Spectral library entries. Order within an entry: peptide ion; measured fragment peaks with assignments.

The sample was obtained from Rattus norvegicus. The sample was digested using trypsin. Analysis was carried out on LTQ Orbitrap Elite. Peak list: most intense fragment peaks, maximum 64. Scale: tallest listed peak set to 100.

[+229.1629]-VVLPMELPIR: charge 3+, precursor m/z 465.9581
102.07; 8%
102.08; 7%
102.12; 10%
102.15; 15%
110.07; 100%
113.49; 7%
113.55; 7%
120.08; 24%
143.12; 8%
165.10; 8%
175.12; 26% [y1]
179.28; 10%
183.15; 11%
201.11; 12%
230.17; 14% [whole tag]
257.14; 15%
277.82; 8%
305.16; 11%
316.93; 8%
322.19; 10%
329.24; 29% [b1]
360.20; 34%
363.02; 12%
368.23; 18% [y3-17]
385.26; 27% [y3]
428.31; 62% [b2]
429.09; 15%
435.27; 17%
498.34; 22% [y4]
538.77; 8%
541.39; 62% [b3]
582.34; 66%
627.38; 32% [y5]
666.29; 8%
695.54; 10%
719.41; 16%
758.43; 15% [y6]
851.19; 10%
855.48; 14% [y7]
Confidence in the match: 99%